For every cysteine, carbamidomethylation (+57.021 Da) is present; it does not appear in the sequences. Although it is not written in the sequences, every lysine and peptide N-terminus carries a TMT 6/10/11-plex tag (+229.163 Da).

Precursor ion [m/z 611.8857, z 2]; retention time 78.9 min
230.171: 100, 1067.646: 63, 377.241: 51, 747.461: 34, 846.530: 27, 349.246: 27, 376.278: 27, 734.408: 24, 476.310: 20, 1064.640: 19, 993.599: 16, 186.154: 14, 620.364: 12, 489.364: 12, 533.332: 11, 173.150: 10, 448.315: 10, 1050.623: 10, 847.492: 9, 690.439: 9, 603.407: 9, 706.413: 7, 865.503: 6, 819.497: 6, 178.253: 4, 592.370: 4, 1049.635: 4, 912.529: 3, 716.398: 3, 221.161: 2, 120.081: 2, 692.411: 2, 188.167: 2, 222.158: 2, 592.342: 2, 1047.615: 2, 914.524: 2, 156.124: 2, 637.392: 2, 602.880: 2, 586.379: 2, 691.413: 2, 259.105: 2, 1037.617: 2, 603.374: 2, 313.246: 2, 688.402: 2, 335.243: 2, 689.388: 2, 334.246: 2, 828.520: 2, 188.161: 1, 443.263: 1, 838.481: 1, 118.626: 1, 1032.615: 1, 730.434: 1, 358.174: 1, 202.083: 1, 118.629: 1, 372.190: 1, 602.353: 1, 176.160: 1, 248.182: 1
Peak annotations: cleaved tag at 230.171; b1 at 377.241; y5 at 747.461; y6 at 846.530; a1 at 349.246; y1 at 376.278; b5 at 734.408; b2 at 476.310; b4 at 620.364; y2 at 489.364; b3 at 533.332; a2 at 448.315; b6 at 847.492; y4 at 690.439; y3 at 603.407; a5 at 706.413; a6 at 819.497; a4 at 592.370; b5-H2O at 716.398; Imm-F at 120.081; p-H2O 2+ at 602.880; y3-NH3 at 586.379; int GSN at 259.105; p-NH3 2+ at 603.374; y6-H2O at 828.520; y5-NH3 at 730.434; int VGSN at 358.174; int SN at 202.083; int GSNL at 372.190; b4-H2O at 602.353
Proposed sequence: FVGSNLK [very strong]
Formula: C51[13C]8H97N11[15N]2O14; Calculated monoisotopic mass: 1221.7487 Da; Mass error: +6.7 ppm; Bond coverage: 6 of 6; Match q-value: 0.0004; Protein match: Uncharacterized protein (Dhaf_0247, B8G0P6); Taxon: Desulfitobacterium hafniense; Observed mass: 1221.757 Da; Residues whose order the peaks leave open: none

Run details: In terms of species, the sample is from Desulfitobacterium hafniense DCB-2. Digestion protease: trypsin. Instrument: Orbitrap Fusion Lumos, HCD.